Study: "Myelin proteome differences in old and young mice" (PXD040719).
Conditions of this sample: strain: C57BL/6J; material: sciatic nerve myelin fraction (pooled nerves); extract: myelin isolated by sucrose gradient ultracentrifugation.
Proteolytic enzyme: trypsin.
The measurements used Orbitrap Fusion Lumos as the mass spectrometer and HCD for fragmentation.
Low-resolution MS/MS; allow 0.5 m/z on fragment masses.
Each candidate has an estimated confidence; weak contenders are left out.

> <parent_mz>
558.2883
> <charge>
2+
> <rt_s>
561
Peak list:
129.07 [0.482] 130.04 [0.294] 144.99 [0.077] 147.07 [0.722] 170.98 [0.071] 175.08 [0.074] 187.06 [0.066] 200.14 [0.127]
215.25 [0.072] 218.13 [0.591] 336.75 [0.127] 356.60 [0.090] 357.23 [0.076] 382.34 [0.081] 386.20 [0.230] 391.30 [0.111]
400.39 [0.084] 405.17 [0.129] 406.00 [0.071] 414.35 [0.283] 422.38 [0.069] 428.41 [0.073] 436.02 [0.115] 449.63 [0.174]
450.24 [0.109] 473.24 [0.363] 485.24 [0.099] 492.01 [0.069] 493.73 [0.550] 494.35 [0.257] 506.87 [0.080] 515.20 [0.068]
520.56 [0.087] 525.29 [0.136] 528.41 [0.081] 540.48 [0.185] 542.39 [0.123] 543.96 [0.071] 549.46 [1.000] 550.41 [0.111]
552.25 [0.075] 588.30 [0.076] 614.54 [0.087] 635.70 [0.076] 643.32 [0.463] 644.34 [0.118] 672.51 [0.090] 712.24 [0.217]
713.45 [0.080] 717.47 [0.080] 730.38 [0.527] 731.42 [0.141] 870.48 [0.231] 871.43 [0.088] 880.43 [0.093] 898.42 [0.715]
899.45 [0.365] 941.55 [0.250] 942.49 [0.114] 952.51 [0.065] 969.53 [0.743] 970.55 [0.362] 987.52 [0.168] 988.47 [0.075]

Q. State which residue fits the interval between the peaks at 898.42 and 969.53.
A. The separation is 71.11, consistent with alanine (A) at residue mass 71.04.

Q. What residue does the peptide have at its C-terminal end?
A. K, that is, lysine.

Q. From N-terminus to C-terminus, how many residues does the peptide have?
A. Its length is 10 residues.

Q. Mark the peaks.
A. p-H2O++ at 549.46, b9 at 969.53, y1 at 147.07, b8 at 898.42, y2 at 218.13, y9++ at 493.73, b6 at 730.38, y1-H2O at 129.07, b5 at 643.32, b8 13C at 899.45, y5 at 473.24, b9 13C at 970.55, b7++ at 414.35, y4 at 386.20, b6-H2O at 712.24, b6 13C at 731.42, y2-H2O at 200.14, b5 13C at 644.34, b8-H2O at 880.43, b4 at 528.41, b3-NH3 at 382.34, y7 at 717.47, y6 at 588.30, a2 at 215.25, b9-NH3 at 952.51

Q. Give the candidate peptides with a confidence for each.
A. ELREDSPAAK (0.99)